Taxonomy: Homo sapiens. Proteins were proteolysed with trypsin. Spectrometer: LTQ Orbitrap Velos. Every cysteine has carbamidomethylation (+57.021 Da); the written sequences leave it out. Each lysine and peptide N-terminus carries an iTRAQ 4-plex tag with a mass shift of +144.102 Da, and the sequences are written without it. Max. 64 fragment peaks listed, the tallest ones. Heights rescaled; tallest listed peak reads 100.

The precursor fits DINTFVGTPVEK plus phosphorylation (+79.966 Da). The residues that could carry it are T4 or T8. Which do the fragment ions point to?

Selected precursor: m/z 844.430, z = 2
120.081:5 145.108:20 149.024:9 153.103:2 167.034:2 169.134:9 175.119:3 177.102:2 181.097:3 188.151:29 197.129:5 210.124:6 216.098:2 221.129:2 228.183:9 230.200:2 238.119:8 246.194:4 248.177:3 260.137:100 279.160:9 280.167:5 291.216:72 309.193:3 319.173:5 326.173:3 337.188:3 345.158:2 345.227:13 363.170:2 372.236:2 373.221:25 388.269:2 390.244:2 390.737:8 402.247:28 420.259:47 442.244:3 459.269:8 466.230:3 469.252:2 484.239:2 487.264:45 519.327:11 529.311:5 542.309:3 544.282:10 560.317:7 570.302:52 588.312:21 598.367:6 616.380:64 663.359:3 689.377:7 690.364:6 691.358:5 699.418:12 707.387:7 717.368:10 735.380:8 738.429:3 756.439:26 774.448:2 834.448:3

Evidence: b4+ at 588.312, b5+ at 735.380 and b6+ at 834.448. Fits T8. Does not fit T4. The modification lies on T8, hence DINTFVGT(ph)PVEK.

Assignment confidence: firm, 99%
Interpreted peaks: 120.081 -> F immonium, 145.108 -> whole tag, 169.134 -> int. PV-CO, 197.129 -> int. PV, 216.098 -> int. NT, 260.137 -> b1+, 291.216 -> y1+, 326.173 -> int. PVE, 345.158 -> int. NTF-H2O, 345.227 -> a2+, 363.170 -> int. NTF, 373.221 -> b2+, 402.247 -> y2-H2O+, 420.259 -> y2+, 459.269 -> a3+, 469.252 -> b3-H2O+, 487.264 -> b3+, 519.327 -> y3+, 560.317 -> a4+, 570.302 -> b4-H2O+, 588.312 -> b4+, 598.367 -> y4-H2O+, 616.380 -> y4+, 699.418 -> y5-H3PO4+, 707.387 -> a5+, 717.368 -> b5-H2O+, 735.380 -> b5+, 756.439 -> y6-H3PO4+, 834.448 -> b6+